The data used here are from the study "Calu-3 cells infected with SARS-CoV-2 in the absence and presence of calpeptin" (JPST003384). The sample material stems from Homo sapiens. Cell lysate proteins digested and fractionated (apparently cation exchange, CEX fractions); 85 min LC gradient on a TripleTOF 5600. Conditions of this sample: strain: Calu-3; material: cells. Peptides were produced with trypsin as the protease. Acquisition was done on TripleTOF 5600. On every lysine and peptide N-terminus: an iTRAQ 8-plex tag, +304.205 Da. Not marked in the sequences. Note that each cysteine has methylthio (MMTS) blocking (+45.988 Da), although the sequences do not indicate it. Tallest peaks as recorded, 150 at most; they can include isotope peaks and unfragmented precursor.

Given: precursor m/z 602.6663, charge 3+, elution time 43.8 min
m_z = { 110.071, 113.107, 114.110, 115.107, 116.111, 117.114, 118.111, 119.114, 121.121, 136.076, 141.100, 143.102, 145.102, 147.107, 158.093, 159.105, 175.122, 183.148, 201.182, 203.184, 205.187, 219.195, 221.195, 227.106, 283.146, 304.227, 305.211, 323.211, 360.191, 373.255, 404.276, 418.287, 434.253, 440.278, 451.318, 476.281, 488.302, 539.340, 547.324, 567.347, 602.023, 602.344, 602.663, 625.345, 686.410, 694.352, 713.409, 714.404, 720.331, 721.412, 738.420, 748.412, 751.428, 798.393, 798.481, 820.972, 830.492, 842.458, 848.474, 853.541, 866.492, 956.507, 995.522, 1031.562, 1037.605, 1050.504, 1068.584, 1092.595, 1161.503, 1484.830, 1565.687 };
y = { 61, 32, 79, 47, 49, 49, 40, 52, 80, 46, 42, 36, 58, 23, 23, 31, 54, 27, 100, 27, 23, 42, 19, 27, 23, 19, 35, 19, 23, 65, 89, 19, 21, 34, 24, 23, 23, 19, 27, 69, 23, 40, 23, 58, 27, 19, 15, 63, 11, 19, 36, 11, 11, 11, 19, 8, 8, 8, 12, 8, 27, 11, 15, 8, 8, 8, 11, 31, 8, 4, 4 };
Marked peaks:
b1 404.28
reporter ion 121.12
reporter ion 114.11
b2 567.35
y3 373.26
b3 714.40
H immonium 110.07
y5 625.35
y1 175.12
reporter ion 119.11
reporter ion 117.11
reporter ion 116.11
reporter ion 115.11
Y immonium 136.08
reporter ion 118.11
y6 738.42
reporter ion 113.11
y9 1092.60
a3 686.41
y7 866.49
y1-17 158.09
a2 539.34
y6-17 721.41
y8 995.52
y7-18 848.47
internal PEQIHD 720.33
b6 1068.58
Potential peptides:
#1 VYFPEQIHDVVR, 0.99
Mods: only the fixed ones | Molecular formula: C77[13C]7H128N21[15N]O22 | Calculated monoisotopic mass: 1804.9779 Da | Error: -0.4 ppm | Matched intensity: 54% | Source protein: Neutral cholesterol ester hydrolase 1 (NCEH1, Q6PIU2) | Position in protein: 153-164 | Taxon: Homo sapiens | Observed mass: 1804.977 Da